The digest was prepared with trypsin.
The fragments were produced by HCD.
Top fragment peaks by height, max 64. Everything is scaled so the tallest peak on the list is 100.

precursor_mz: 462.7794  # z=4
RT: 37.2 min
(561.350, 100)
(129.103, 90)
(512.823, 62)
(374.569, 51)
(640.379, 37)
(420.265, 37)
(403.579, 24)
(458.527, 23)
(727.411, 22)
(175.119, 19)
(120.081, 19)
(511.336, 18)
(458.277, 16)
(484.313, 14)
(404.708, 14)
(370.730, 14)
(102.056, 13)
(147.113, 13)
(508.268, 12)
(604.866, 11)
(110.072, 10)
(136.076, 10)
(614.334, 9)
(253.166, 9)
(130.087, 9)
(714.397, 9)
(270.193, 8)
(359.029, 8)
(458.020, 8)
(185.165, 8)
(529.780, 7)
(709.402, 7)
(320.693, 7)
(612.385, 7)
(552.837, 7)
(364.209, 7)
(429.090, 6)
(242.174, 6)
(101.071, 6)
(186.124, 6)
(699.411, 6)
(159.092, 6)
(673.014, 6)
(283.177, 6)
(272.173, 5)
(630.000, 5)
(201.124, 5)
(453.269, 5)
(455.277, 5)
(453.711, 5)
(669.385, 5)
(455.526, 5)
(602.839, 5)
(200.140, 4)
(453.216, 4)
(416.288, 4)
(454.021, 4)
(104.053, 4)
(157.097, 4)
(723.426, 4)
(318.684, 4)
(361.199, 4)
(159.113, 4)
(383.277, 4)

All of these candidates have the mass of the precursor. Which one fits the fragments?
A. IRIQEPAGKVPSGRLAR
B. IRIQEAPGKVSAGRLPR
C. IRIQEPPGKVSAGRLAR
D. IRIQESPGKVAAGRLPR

Answer: D
Ion matches (b and y): 9 for A, 10 for B, 9 for C and 18 for D.

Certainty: 0.99
Interpreted peaks: y1+ = 175.119, y2+ = 272.173, y7++ = 370.730, y8++ = 420.265, y9++ = 484.313, y10++ = 512.823, y11++ = 561.350, y11+++ = 374.569, y12++ = 604.866, y12+++ = 403.579, y13++ = 669.385, b2+ = 270.193, b3+ = 383.277, b4+ = 511.336, b5+ = 640.379, b5++ = 320.693, b6+ = 727.411, b6++ = 364.209, y7-NH3+ = 723.426, y11-NH3++ = 552.837, b2-NH3+ = 253.166, b6-H2O+ = 709.402, a5+ = 612.385, a6+ = 699.411, precursor-H2O++++ = 458.277, precursor-NH3++++ = 458.527, int GK = 186.124, int PGK = 283.177, imm(Q) = 101.071, imm(E) = 102.056